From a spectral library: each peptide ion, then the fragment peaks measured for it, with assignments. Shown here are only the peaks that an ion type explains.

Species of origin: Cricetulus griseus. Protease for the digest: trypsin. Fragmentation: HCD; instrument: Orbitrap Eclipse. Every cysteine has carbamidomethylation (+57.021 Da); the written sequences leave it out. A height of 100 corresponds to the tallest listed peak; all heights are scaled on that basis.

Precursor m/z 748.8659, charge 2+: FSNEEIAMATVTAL
203.138, 100 (y2+)
207.114, 44 (a2+)
304.187, 87 (y3+)
607.235, 61 (b5+)
703.306, 42 (b6-NH3+)
720.323, 49 (b6+)
791.361, 94 (b7+)
922.397, 81 (b8+)
993.445, 78 (b9+)
1076.458, 48 (b10-H2O+)
1077.472, 50 (b10-NH3+)
How sure: firm, 99%